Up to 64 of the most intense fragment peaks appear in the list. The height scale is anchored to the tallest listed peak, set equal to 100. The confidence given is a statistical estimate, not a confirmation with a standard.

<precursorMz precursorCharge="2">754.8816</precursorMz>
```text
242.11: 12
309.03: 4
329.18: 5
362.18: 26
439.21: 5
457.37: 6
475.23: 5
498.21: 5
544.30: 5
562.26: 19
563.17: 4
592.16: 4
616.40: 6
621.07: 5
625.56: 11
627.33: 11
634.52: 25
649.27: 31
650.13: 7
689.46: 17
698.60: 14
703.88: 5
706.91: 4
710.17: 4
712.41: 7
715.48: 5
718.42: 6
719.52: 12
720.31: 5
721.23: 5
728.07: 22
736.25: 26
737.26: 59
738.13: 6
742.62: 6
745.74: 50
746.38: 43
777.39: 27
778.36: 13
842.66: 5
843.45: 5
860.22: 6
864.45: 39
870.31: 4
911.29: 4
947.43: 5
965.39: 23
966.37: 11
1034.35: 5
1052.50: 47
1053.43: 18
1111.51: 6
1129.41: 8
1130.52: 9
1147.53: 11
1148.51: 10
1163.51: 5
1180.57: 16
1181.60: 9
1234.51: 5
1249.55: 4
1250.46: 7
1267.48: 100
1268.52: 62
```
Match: IQSQSTSGASSISQK
Estimated confidence: confident
Calculated monoisotopic mass: 1507.7478 Da | Precursor error: +0.6 ppm | Explained intensity: 68% | Cleavages seen: 12 of 14 | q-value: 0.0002 | Species: Ceratopteris richardii | Neutral mass: 1507.749 Da | Stretches of unproven order: G8-A9, Q14-K15
Marked peaks:
m/z 362.18: y3 +SQK
m/z 475.23: y4 +I
m/z 562.26: y5 +S
m/z 649.27: y6 +S
m/z 777.39: y8 +GA
m/z 864.45: y9 +S
m/z 965.39: y10 +T
m/z 1052.50: y11 +S
m/z 1180.57: y12 +Q
m/z 1267.48: y13 +S
m/z 634.52: y13++
m/z 698.60: y14++ +Q
m/z 242.11: b2 +IQ
m/z 329.18: b3 +S
m/z 1034.35: b11
m/z 1147.53: b12 +I
m/z 1234.51: b13 +S
m/z 1163.51: y12-NH3
m/z 1249.55: y13-H2O
m/z 689.46: y14-H2O++
m/z 439.21: b4-H2O
m/z 627.33: b6-H2O
m/z 1130.52: b12-NH3
m/z 745.74: parent-H2O++
m/z 563.17: y5 iso1
m/z 650.13: y6 iso1
m/z 778.36: y8 iso1
m/z 966.37: y10 iso1
m/z 1053.43: y11 iso1
m/z 1148.51: b12 iso1
m/z 1181.60: y12 iso1
m/z 1268.52: y13 iso1

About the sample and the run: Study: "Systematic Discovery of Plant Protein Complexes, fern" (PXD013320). The sample originates from Ceratopteris richardii. Sample details: run type: fraction series; material: frond extract; extract: native extract, size exclusion chromatography. Digest: trypsin. Instrument of acquisition: Orbitrap Fusion. Fragment masses are of low resolution, good to about 0.5 m/z.